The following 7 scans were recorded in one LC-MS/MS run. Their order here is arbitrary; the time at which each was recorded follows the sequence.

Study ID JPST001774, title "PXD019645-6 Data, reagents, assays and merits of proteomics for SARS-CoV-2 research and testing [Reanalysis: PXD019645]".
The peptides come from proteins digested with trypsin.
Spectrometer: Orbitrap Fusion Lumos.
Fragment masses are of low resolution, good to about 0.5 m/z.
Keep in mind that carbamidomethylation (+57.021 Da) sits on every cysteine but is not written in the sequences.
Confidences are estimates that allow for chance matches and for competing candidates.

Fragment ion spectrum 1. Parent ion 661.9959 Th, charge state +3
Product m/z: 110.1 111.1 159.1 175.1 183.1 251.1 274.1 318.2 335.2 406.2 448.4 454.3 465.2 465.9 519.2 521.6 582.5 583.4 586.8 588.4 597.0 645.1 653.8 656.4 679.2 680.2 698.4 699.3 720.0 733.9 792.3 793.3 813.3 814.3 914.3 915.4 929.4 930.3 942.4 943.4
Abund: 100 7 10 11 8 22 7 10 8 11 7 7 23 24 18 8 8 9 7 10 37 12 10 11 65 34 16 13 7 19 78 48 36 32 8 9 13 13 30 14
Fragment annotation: 110.1: imm. H | 792.3: y6 | 679.2: y5 | 793.3: y6+i | 597.0: b10²⁺ | 813.3: b7 | 680.2: y5+i | 942.4: b8 | 465.2: y7²⁺ | 519.2: y4 | 698.4: b6 | 943.4: b8+i | 929.4: y7 | 175.1: y1 | 406.2: y3 | 653.8: b11²⁺ | 583.4: b5 | 914.3: y15²⁺ | 521.6: y8²⁺ | 183.1: b3-H2O²⁺ | 335.2: y2 | 586.8: y9²⁺ | 454.3: b4
Rank 1: RLLAEDDELHLCLACR
Confidence: 99%
tR = 10.1 min

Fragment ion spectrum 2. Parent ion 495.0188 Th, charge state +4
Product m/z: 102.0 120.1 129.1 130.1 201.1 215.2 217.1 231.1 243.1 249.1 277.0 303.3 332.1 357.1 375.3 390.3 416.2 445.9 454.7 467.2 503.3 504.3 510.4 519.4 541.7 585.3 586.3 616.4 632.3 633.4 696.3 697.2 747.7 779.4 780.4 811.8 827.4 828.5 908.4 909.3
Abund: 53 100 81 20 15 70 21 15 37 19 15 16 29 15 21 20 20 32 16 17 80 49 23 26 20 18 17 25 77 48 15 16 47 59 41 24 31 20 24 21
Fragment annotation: 120.1: imm. F | 129.1: y1-H2O | 503.3: y4 | 632.3: y5 | 215.2: a2 | 779.4: y6 | 747.7: y12²⁺ | 243.1: b2 | 827.4: b7 | 519.4: y8²⁺ | 908.4: y7 | 811.8: y13²⁺ | 510.4: y8-H2O²⁺ | 416.2: y3 | 390.3: y6²⁺ | 828.5: b7+i | 467.2: b4-NH3 | 454.7: y7²⁺ | 303.3: y2
Rank 1: LELKLDDIEEFESIRK
Confidence: 99%
tR = 12.5 min

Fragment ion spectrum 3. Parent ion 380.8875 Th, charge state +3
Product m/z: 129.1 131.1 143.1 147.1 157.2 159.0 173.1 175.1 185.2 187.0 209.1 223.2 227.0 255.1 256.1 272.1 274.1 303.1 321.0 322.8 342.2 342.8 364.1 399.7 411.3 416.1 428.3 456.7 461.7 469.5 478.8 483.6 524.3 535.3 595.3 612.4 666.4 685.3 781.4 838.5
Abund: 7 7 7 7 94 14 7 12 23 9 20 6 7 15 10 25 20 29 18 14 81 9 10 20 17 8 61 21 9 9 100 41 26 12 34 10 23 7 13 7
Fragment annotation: 478.8: y9²⁺ | 157.2: a2 or y1-H2O | 483.6: b10²⁺ | 272.1: y2 | 185.2: b2 | 399.7: y7²⁺ or b8²⁺ | 255.1: y2-NH3 | 781.4: y7-NH3 or b8-NH3 | 175.1: y1 | 685.3: y6
Rank 1: LAGTLERGAPR
Confidence: 95%
tR = 5.2 min

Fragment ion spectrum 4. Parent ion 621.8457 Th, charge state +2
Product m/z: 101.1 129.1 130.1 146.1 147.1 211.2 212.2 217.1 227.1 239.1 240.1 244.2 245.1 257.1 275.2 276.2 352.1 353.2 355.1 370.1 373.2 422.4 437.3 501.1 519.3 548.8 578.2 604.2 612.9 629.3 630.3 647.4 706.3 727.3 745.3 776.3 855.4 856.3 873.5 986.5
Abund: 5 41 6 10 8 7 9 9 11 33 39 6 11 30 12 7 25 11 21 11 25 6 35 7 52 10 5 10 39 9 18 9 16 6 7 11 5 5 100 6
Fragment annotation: 873.5: y7 | 519.3: y4 | 129.1: y1-H2O | 612.9: parent-H2O²⁺ | 240.1: b2-NH3 | 437.3: y7²⁺ | 239.1: b2-H2O | 257.1: b2 | 352.1: b3-H2O | 630.3: y5-NH3 | 706.3: b6-H2O | 275.2: y2 | 776.3: y6 | 370.1: b3 | 548.8: b9²⁺ or y9-H2O²⁺ | 629.3: y5-H2O | 647.4: y5 | 422.4: y3 | 986.5: y8 | 856.3: y7-NH3 | 578.2: b5-H2O | 855.4: y7-H2O | 101.1: a1
Rank 1: QQLPEQPFKK
Confidence: 99%
tR = 5.7 min

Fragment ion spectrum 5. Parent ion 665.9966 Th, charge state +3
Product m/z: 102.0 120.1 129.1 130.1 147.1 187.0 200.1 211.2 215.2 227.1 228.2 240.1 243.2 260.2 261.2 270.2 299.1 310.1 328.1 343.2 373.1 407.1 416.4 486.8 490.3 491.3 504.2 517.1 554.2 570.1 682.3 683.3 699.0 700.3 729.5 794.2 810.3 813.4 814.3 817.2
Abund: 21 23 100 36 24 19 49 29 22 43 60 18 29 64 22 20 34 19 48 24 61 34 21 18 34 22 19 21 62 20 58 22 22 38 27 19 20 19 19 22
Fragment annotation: 129.1: y1-H2O | 260.2: y2 | 554.2: y4 | 373.1: b3 | 682.3: y5 | 700.3: b6 | 407.1: y3 | 243.2: y2-NH3 or b2-NH3 | 147.1: y1 | 120.1: imm. F | 683.3: y5+i | 810.3: y6 | 813.4: b7 | 187.0: b3²⁺
Rank 1: MKIPETLEEDQQFM[Oxidation]LK
Confidence: 99%
tR = 11.0 min

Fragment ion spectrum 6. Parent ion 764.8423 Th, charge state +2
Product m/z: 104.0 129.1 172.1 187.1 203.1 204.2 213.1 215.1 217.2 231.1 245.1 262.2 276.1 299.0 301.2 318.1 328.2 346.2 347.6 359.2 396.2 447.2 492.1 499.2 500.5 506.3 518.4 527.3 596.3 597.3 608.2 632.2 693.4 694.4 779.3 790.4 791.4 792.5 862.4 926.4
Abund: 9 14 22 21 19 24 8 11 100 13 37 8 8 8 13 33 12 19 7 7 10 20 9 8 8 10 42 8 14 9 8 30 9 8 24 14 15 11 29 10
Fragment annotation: 217.2: a2 | 518.4: y5 | 245.1: b2 | 318.1: y3 or a3 | 632.2: y6 | 204.2: y2 | 779.3: y7 | 187.1: y2-NH3 | 447.2: y4 | 346.2: b3 | 129.1: y1-H2O | 301.2: y3-NH3 | 328.2: b3-H2O | 926.4: y8
Rank 1: MLTEQM[Oxidation]FNAENGK
Confidence: 99%
tR = 7.2 min

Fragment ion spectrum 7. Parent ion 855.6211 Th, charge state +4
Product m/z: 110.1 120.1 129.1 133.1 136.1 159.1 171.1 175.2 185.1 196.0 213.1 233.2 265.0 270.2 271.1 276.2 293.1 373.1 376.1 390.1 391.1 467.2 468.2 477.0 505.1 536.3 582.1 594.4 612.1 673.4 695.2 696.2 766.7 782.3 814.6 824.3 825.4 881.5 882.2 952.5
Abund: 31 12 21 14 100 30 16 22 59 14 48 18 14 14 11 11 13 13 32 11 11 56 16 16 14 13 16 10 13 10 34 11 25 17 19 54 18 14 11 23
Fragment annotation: 136.1: imm. Y | 185.1: a2 | 467.2: y3 | 824.3: y6 | 213.1: b2 | 695.2: y5 | 376.1: b3 | 110.1: imm. H | 159.1: imm. W | 952.5: y7 | 175.2: y1 | 814.6: y19³⁺ | 825.4: y6+i | 582.1: y4 | 468.2: y3+i | 881.5: y13²⁺ | 505.1: b4 | 120.1: imm. F | 696.2: y5+i | 594.4: b11²⁺
Rank 1: DPYEACDGAHAVVICTEWDMFKELDYER
Confidence: 99%
tR = 15.1 min